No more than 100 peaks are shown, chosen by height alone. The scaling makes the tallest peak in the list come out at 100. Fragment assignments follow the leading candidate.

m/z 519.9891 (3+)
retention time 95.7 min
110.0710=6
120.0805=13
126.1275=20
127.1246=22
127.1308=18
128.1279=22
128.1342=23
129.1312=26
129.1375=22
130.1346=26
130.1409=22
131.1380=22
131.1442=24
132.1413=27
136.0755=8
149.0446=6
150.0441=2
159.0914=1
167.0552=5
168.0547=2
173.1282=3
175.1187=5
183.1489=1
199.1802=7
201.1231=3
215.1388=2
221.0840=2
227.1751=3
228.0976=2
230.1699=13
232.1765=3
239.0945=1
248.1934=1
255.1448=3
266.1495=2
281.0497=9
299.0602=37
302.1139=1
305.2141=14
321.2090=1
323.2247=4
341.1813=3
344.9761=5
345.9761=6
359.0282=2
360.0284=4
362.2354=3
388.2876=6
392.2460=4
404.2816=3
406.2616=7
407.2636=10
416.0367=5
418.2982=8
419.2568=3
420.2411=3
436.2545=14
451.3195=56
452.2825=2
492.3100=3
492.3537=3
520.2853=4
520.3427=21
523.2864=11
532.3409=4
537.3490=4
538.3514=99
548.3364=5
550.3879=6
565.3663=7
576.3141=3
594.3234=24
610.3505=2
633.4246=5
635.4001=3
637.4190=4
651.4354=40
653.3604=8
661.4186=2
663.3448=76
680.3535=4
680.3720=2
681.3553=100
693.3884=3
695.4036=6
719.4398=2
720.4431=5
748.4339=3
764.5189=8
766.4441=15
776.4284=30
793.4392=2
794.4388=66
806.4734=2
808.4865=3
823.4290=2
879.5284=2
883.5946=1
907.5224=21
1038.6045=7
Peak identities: 681.36 (b(4)), 538.35 (y(2)), 663.34 (b(4)-H2O), 794.44 (b(5)), 451.32 (y(1)), 651.44 (y(3)), 776.43 (b(5)-H2O), 132.14 (reporter ion), 129.13 (reporter ion), 130.13 (reporter ion), 594.32 (b(3)), 131.14 (reporter ion), 128.13 (reporter ion), 131.14 (reporter ion), 128.13 (reporter ion), 129.14 (reporter ion), 130.14 (reporter ion), 127.12 (reporter ion), 907.52 (b(6)), 520.34 (y(2)-H2O), 126.13 (reporter ion), 127.13 (reporter ion), 766.44 (a(5)), 436.25 (b(1)), 305.21 (tag ion), 523.29 (b(2)), 653.36 (a(4)), 764.52 (y(4)), 199.18 (IL-CO internal), 633.42 (y(3)-H2O), 201.12 (SI internal), 173.13 (SI-CO internal), 227.18 (IL internal), 576.31 (b(3)-H2O), 879.53 (a(6))
Top candidate: [+304.2071]-MSASILLSK[+304.2071]
Match probability: 99%
Modifications: a TMTpro tag on the N-terminus and a TMTpro tag on K9
Formula: C57[13C]14H126N12[15N]4O19S
Calculated mass: 1556.9457 Da
Explained intensity: 75%
Cleavages seen: 8 of 8
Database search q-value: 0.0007
Source protein: Protein unc-45 homolog A (Unc45a, Q99KD5)
Species: Mus musculus
Measured neutral mass: 1556.945 Da
Residues whose order the peaks leave open: none

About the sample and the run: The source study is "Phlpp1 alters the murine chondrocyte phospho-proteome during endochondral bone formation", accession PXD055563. Source organism: Mus musculus. The sample: material: chondrocytes; extract: total protein (unenriched); fraction: 10. enzyme=trypsin. Measurements were performed with Orbitrap Fusion Lumos as the instrument.